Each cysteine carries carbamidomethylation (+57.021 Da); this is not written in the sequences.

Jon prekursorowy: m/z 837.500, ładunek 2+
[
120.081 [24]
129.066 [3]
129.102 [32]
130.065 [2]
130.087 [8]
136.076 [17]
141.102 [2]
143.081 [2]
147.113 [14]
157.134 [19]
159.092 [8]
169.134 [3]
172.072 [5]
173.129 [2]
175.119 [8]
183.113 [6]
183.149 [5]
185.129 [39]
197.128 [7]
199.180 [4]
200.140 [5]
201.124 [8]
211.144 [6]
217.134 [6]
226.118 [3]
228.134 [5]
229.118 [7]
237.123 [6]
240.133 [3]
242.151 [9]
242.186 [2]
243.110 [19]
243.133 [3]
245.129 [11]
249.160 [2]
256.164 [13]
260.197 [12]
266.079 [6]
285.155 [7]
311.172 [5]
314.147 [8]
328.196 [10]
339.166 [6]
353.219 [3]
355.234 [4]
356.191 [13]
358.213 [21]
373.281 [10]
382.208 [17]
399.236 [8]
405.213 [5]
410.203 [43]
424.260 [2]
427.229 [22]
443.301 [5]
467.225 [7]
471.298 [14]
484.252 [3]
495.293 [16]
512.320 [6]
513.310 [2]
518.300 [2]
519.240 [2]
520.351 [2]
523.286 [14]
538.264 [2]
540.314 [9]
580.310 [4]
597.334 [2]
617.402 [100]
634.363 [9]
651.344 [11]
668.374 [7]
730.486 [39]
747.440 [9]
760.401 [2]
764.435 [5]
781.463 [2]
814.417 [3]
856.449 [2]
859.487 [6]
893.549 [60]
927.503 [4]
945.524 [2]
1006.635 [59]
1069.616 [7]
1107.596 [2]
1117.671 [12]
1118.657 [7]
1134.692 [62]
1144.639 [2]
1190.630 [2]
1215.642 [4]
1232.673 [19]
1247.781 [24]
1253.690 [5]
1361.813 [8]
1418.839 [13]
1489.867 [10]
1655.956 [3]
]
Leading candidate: IAAGNLQLYLPFLLK, confident
Mods: none; Chemical formula: C82H132N18O19; Matched intensity: 77%; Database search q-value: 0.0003; Protein match: Cullin-associated NEDD8-dissociated protein 1 (NEMVEDRAFT_v1g128552, A7SR99); Residues whose order the peaks leave open: I1-A2
Explained peaks: 120.081 F immonium; 129.066 int AG; 129.102 y1-18; 130.087 y1-17; 136.076 Y immonium; 143.081 int AA; 147.113 y1; 157.134 a2; 172.072 int GN; 183.149 int LP-28; 185.129 b2; 200.140 int NL-28; 211.144 int LP; 217.134 int PF-28; 228.134 int NL; 242.151 int LQ; 242.186 y2-18; 243.110 int AGN; 245.129 int PF; 256.164 b3; 260.197 y2; 285.155 int GNL; 314.147 int AAGN; 355.234 int LQL; 356.191 int NLQ; 358.213 int LPF; 373.281 y3; 399.236 a5; 405.213 int QLY; 410.203 b5-17; 427.229 b5; 471.298 int LPFL; 512.320 a6; 518.300 int LQLY; 520.351 y4; 523.286 b6-17; 540.314 b6; 617.402 y5; 651.344 b7-17; 668.374 b7; 730.486 y6; 764.435 b8-17; 781.463 b8; 893.549 y7; 1006.635 y8; 1117.671 y9-17; 1134.692 y9; 1247.781 y10; 1361.813 y11; 1418.839 y12; 1489.867 y13

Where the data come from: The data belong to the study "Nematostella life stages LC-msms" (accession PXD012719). Source organism: Nematostella vectensis. Eggs dejellied with cysteine; lysis in 8 M urea/ammonium bicarbonate, DTT/iodoacetamide, trypsin digestion, C18 StageTip desalting; nanoUHPLC 180-min gradient on 50 cm PepMap C18, Q Exactive Plus, data-dependent top-15 HCD. The proteins were cleaved with trypsin. Processing: isotope clusters collapsed and converted to charge 1; other peaks left as measured.